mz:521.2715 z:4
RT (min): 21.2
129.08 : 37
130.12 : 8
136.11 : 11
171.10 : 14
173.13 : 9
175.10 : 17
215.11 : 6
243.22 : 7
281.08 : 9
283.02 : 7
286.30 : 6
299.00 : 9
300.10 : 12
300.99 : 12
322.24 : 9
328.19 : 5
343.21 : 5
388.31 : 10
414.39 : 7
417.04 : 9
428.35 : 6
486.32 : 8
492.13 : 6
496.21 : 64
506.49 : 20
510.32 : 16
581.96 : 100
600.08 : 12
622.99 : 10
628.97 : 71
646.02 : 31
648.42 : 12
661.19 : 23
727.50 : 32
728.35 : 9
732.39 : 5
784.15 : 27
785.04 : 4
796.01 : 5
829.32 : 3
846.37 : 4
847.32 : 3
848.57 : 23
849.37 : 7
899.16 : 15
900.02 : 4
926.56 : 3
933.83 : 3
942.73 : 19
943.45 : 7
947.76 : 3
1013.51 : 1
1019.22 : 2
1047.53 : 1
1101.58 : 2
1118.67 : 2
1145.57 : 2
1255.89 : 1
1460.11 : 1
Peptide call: TPSTELYKPLRSEGSNFR, very high, 99%
Formula: C91H144N26O30 | Calculated mass: 2081.0542 Da | Precursor error: +1.3 ppm | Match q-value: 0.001 | Observed mass: 2081.057 Da | Residues the ladder does not order: P9-N16
Matched peaks: 175.10 y1 | 322.24 y2 | 581.96 y10++ | 388.31 y10+++ | 646.02 y11++ | 727.50 y12++ | 784.15 y13++ | 848.57 y14++ | 899.16 y15++ | 600.08 y15+++ | 942.73 y16++ | 628.97 y16+++ | 661.19 y17+++ | 286.30 b3 | 171.10 a2 | 622.99 y16-H2O+++ or y16-NH3+++ | 136.11 Y immonium

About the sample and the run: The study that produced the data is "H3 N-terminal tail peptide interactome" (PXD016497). The sample material stems from Xenopus laevis. Sample details: material: egg extract; extract: biotinylated H3.3 N-terminal tail peptide pull-down, streptavidin beads. The proteins underwent trypsin digestion. MS2 spectra: HCD, acquired on Orbitrap Fusion. Fragment tolerance: 0.5 m/z.